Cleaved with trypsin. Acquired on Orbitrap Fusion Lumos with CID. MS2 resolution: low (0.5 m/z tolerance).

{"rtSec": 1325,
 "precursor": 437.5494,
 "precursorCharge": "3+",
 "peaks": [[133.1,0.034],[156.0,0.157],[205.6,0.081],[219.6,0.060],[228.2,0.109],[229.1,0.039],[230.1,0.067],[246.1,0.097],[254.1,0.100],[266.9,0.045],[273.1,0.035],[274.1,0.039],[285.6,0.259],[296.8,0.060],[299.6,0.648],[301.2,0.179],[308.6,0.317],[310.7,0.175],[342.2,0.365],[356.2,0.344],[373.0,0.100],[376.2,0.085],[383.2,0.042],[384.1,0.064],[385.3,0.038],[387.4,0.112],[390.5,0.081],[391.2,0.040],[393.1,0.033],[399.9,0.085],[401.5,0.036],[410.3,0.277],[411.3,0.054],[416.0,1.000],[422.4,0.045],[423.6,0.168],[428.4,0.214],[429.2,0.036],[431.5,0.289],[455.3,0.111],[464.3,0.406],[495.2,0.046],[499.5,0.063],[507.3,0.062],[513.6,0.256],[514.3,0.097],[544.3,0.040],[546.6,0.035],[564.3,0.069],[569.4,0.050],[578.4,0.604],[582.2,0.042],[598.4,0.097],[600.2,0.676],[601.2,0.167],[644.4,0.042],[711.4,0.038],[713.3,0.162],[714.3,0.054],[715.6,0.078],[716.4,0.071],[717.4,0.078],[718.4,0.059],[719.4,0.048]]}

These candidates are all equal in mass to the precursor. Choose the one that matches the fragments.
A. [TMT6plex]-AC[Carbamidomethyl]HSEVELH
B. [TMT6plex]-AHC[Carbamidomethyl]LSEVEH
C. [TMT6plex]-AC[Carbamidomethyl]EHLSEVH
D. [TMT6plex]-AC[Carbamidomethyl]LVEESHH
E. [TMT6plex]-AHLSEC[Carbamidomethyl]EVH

Pick B, [TMT6plex]-AHC[Carbamidomethyl]LSEVEH. Compare the matched b and y ions: 6 for A, 15 for B, 5 for C, 3 for D and 7 for E.

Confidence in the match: 99%
Peak identities:
y1: 156.0
b2++: 219.6
a1: 273.1
b3++: 299.6
b1: 301.2
b4++: 356.2
y3: 384.1
b5++: 399.9
a2: 410.3
y7-H2O++: 428.4
prec-H2O+++: 431.5
b6-H2O++: 455.3
b6++: 464.3
y4-H2O: 495.2
b8++: 578.4
y5-H2O: 582.2
y5: 600.2
y5 M+1: 601.2
b4: 711.4
y6: 713.3
y6 M+1: 714.3